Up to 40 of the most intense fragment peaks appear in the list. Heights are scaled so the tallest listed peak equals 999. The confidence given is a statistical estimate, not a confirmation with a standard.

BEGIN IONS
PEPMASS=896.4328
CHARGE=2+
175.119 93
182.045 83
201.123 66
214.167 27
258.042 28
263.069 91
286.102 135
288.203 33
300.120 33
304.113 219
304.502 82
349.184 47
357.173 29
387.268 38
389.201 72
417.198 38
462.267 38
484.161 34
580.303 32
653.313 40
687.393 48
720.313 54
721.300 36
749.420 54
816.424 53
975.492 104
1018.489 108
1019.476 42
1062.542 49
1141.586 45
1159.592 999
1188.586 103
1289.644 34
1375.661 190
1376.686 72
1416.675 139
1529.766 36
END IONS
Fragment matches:
y11: 1159.592
b3: 304.113
y13: 1375.661
b3-H2O: 286.102
y1: 175.119
a4: 389.201
int IS: 201.123
y7: 749.420
y10: 1062.542
y3: 349.184
y11-H2O: 1141.586
y4: 462.267
b4: 417.198
y11++: 580.303
Candidates, best first: {"TSDISEPSPESSILSSR": "confident"}
Explained intensity: 61% | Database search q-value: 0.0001 | Protein: Calmin (CLMN, Q96JQ2) | Residues: 395-411 | Taxon: Homo sapiens | Observed mass: 1790.851 Da

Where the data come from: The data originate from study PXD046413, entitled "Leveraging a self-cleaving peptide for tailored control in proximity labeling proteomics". Sample organism: Homo sapiens. Sample conditions: material: cells; extract: streptavidin pull-down of biotinylated proteins. The proteins were cleaved with trypsin. Spectra from Q Exactive HF. Fragment m/z values are singly charged equivalents where a charge could be assigned, and as recorded otherwise.